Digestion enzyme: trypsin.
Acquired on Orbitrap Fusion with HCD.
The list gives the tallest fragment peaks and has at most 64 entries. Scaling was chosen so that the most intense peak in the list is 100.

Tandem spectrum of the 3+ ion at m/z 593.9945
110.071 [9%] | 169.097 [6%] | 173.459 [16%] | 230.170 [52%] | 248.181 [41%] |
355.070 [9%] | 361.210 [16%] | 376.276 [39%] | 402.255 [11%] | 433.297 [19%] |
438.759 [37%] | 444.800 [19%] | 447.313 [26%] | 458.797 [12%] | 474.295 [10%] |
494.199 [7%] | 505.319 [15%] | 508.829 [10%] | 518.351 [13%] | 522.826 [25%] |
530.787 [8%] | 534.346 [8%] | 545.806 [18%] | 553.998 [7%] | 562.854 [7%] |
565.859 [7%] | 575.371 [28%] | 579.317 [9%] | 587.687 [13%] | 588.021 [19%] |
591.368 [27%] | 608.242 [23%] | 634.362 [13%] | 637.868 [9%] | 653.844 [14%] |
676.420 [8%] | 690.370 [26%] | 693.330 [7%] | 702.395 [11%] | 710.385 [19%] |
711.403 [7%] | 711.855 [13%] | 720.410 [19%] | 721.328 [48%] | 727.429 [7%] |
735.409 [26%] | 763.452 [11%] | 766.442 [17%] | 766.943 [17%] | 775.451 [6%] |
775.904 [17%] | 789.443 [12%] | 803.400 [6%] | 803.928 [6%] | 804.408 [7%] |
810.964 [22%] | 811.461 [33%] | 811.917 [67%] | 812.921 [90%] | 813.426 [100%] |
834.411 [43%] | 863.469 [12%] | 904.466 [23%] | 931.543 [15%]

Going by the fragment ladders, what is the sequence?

The precursor at m/z 593.9945 with charge 3+ has a neutral mass of 1778.962 Da.

y series read C-terminus first; origin at water plus a proton (19.018):
y1 376.276: +357.258 = K(+229.16)
y2 433.297: +57.021 = G
y3 534.346: +101.049 = T
y4 591.368: +57.022 = G
y5 720.410: +129.042 = E
Difference between MH+ and the last y ion: 1059.56 = a stretch of undetermined residues

For the b series, read from the N-terminus and start from a proton (1.007):
b1 361.210: +360.203 = M with the terminal +229.16
b2 474.295: +113.085 = L/I
b4 690.370: +216.075 = a gap (could be D + T, or E + S, in either order)
b5 789.443: +99.073 = V
b6 904.466: +115.023 = D

Joining the ladders at b 904.466 and y 720.410: 156.10 = R

Result: [+229.1629]-ML[216.075 Da]VDREGTGK[+229.1629], incomplete where a mass is shown. Leu and Ile weigh the same, so both are written L.

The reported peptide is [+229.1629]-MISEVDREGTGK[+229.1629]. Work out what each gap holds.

Gap 216.075 -> SE (216.075)
Calculated mass 1778.960 Da; observed 1778.962 Da.

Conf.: 0.99
Labelled peaks:
- 376.276: y_1
- 433.297: y_2
- 534.346: y_3
- 591.368: y_4
- 720.410: y_5
- 438.759: y_6 2+
- 545.806: y_8 2+
- 653.844: y_10 2+
- 710.385: y_11 2+
- 361.210: b_1
- 474.295: b_2
- 690.370: b_4
- 789.443: b_5
- 904.466: b_6
- 530.787: b_7 2+
- 702.395: y_5-H2O
- 230.170: tag ion